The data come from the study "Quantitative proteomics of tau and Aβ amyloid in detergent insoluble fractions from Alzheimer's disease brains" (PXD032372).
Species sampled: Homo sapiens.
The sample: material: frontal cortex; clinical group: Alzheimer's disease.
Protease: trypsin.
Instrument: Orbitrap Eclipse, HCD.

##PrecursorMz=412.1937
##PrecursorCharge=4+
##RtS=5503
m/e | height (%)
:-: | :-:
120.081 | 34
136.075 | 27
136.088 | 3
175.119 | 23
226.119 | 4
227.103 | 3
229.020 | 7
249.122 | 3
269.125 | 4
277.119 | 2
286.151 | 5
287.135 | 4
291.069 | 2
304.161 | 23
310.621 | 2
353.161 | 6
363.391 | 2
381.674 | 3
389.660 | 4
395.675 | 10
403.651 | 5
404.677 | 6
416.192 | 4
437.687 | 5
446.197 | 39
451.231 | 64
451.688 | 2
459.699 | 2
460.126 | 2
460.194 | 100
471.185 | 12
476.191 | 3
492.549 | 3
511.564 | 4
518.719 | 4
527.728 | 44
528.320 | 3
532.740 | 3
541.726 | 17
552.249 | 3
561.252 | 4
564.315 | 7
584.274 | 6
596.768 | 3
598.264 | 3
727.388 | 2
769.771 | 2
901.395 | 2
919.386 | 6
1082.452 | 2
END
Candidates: {"LGGPEAGLGEYLFER with a calcium ion in place of two protons (+37.947 Da); the site is not settled": "fairly high"}
Protein: Ferritin light chain (FTL, P02792)
Position in protein: 155-169
Precursor neutral mass: 1644.746 Da
Assignments:
Imm-F: 120.081
Imm-Y: 136.075
y1+: 175.119
y3++: 226.119
internal PE: 227.103
internal FE-CO: 249.122
internal FE: 277.119
y2-H2O+: 286.151
y2-NH3+: 287.135
y2+: 304.161
y3+: 451.231
y7++: 476.191
y8++: 532.740
y9-H2O++: 552.249
y9++: 561.252
y4+: 564.315
y10++: 596.768
y5+: 727.388
b10+: 919.386
b11+: 1082.452